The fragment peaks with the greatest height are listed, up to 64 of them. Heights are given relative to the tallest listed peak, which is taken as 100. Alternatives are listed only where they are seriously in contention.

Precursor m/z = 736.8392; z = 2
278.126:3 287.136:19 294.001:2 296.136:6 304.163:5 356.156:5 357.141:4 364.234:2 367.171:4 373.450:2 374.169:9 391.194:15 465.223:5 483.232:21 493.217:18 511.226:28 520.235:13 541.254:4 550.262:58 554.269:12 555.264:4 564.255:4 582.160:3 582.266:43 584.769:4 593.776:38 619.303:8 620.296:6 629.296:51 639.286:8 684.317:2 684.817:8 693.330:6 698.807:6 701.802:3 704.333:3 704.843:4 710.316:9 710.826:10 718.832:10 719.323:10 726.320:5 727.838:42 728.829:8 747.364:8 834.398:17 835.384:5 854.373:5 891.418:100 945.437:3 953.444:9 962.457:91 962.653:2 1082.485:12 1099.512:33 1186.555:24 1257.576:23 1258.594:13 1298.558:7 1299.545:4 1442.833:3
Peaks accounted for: {"304.16": "y2", "391.19": "y3", "520.24": "y4", "619.30": "y5", "747.36": "y6", "834.40": "y7", "891.42": "y8", "962.46": "y9", "1099.51": "y10", "550.26": "y10^2", "1186.56": "y11", "593.78": "y11^2", "1257.58": "y12", "629.30": "y12^2", "693.33": "y13^2", "287.14": "b3", "374.17": "b4", "511.23": "b5", "582.27": "b6", "639.29": "b7", "726.32": "b8", "854.37": "b9", "953.44": "b10", "1082.49": "b11", "1298.56": "b13", "945.44": "y9-NH3", "541.25": "y10-H2O^2", "584.77": "y11-H2O^2", "620.30": "y12-H2O^2", "684.32": "y13-H2O^2", "684.82": "y13-NH3^2", "356.16": "b4-H2O", "357.14": "b4-NH3", "493.22": "b5-H2O", "564.26": "b6-H2O", "483.23": "a5", "554.27": "a6", "727.84": "precursor-H2O^2", "278.13": "internal ASH-H2O", "296.14": "internal ASH", "367.17": "internal ASHA"}
Ranking:
- SQASHAGSQVESER 99%
Modified residues: none | Formula: C57H93N21O25 | Cleavages seen: 13 of 13 | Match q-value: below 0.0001 | Residues the ladder does not order: none

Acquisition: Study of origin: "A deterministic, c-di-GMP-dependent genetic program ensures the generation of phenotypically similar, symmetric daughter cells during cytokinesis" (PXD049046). Material from Myxococcus xanthus was analysed. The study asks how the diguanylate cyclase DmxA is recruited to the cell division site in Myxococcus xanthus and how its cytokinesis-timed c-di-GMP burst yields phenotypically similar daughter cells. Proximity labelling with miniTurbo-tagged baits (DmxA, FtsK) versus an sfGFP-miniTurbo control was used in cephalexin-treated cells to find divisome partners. Peptides were generated by digestion with trypsin. MS/MS on Orbitrap Exploris 480, fragmentation by HCD.